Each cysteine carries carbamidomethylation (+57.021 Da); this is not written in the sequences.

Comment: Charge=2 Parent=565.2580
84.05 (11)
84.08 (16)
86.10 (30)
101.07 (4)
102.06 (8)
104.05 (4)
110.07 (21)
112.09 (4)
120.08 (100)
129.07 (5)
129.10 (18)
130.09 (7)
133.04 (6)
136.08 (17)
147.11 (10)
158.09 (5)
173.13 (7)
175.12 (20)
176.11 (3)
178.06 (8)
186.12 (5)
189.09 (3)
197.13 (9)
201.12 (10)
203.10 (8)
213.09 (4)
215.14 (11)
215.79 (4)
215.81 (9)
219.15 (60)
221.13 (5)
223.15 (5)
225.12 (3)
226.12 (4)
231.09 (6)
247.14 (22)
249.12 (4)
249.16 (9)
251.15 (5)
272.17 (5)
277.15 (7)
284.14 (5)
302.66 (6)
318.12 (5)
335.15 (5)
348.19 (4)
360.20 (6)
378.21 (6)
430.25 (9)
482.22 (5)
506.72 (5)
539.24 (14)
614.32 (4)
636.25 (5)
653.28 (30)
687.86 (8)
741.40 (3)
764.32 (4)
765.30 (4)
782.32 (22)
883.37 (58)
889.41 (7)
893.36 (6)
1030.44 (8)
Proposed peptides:
1. VFTENGFCR: secure
Calculated mass: 1128.5022 Da; Error: -0.7 ppm; Matched intensity: 57%; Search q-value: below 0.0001
Explained peaks: 175.12 y1, 335.15 y2, 482.22 y3, 539.24 y4, 653.28 y5, 782.32 y6, 883.37 y7, 1030.44 y8, 247.14 b2, 348.19 b3, 158.09 y1-NH3, 318.12 y2-NH3, 636.25 y5-NH3, 764.32 y6-H2O, 765.30 y6-NH3, 506.72 y8-H2O²⁺, 219.15 a2, 221.13 internal-FT-CO, 249.12 internal-FT, 84.05 immonium E-H2O, 102.06 immonium E, 112.09 immonium R-NH3, 120.08 immonium F, 133.04 immonium C(cam)

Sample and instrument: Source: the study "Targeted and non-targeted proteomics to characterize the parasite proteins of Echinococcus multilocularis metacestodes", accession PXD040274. Biological source: Echinococcus multilocularis. Recorded for this sample: material: metacestode vesicle tissue; method: nanoLC C18, Q Exactive, data-dependent label-free. The protease here was trypsin. The peptide ions were fragmented by HCD.